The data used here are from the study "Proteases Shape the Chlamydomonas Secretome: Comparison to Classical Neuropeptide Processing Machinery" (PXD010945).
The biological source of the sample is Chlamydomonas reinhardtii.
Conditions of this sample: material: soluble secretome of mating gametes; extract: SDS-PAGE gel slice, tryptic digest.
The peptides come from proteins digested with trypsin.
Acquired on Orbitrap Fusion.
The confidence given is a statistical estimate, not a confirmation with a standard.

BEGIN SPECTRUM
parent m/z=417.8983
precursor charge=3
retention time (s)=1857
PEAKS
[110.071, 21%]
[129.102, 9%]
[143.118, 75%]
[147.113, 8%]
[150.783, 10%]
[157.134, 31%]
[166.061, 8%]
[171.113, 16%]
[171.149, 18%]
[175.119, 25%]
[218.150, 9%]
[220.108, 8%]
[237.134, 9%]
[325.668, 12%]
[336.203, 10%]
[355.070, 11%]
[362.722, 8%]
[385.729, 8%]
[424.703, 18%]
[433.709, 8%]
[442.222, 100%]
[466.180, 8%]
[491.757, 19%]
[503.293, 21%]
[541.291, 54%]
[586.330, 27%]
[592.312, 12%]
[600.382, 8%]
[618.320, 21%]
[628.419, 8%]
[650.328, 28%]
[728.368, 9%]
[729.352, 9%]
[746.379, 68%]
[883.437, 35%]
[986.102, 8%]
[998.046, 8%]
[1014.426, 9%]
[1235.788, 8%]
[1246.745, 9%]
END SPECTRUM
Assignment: AVVVHQENSLR - very strong, 99%
Mods: none
Precursor error: -0.1 ppm
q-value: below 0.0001
From protein: Serine/threonine-protein phosphatase (CHLRE_01g050850v5, A0A2K3E839)
Observed mass: 1250.673 Da
Peak assignments: 110.07 = imm. H | 143.12 = a2 | 171.11 = b2 | 175.12 = y1 | 237.13 = int VH | 336.20 = int VVH | 433.71 = y7-NH3²⁺ | 442.22 = y7²⁺ | 491.76 = y8²⁺ | 541.29 = y9²⁺ | 618.32 = y5 | 728.37 = y6-H2O | 729.35 = y6-NH3 | 746.38 = y6 | 883.44 = y7